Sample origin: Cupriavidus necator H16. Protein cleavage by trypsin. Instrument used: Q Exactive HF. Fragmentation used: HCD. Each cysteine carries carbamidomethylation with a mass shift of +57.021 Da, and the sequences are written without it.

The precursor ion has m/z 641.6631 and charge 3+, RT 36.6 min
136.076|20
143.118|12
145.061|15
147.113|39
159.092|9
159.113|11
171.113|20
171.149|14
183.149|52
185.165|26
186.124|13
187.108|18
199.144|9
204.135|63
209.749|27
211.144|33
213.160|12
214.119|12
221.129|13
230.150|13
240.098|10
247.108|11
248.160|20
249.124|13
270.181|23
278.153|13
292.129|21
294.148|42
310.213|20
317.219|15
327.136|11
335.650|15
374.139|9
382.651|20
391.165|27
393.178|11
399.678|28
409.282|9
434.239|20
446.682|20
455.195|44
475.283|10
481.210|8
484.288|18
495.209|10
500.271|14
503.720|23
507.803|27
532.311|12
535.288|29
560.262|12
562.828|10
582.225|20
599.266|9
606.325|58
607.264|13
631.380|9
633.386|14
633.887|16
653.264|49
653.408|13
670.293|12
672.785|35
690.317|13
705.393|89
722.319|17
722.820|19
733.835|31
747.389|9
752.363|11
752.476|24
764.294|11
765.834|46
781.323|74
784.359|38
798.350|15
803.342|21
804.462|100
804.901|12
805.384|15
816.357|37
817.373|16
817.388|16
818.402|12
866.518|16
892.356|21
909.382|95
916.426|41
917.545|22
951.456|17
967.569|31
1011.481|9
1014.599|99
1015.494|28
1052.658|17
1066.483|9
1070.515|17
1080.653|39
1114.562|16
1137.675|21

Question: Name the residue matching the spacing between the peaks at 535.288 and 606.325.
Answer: For a gap of 71.037, the match is alanine (A), with residue mass 71.037.

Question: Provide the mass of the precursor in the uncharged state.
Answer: That works out to 1921.967 Da: (m/z − 1.00728) × 3.

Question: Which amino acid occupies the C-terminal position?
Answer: Lysine, written K.

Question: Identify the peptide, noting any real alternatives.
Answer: NSDHQAQQPLVVATWTK (99%)

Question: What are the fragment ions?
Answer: int VA-CO = 143.118 | y1 = 147.113 | imm. W = 159.092 | int VA = 171.113 | int VV-CO = 171.149 | int PL-CO = 183.149 | int LV-CO = 185.165 | int VV = 199.144 | int PL = 211.144 | int LV = 213.160 | y2-H2O = 230.150 | y2 = 248.160 | int VVA = 270.181 | int PLV = 310.213 | b6 2+ = 327.136 | b7-NH3 2+ = 382.651 | b7 2+ = 391.165 | int PLVV = 409.282 | y3 = 434.239 | b8-NH3 2+ = 446.682 | b8 2+ = 455.195 | b9-NH3 2+ = 495.209 | b9 2+ = 503.720 | y9 2+ = 507.803 | y4 = 535.288 | b10 2+ = 560.262 | y10-H2O 2+ = 562.828 | b5 = 582.225 | y5 = 606.325 | b6 = 653.264 | y6 = 705.393 | b7-NH3 = 764.294 | b7 = 781.323 | y7 = 804.462 | b8-NH3 = 892.356 | b8 = 909.382 | y8 = 917.545 | y9 = 1014.599
Further peaks fit a co-eluting peptide: GRLNVLVNTLGK, charge 2, m/z 642.39; its peaks: y2 = 204.135 | y3 = 317.219 | y5 = 532.311 | y6 = 631.380 | b6 = 653.408 | b7 = 752.476 | b8 = 866.518 | b9 = 967.569 | b10 = 1080.653 | b11 = 1137.675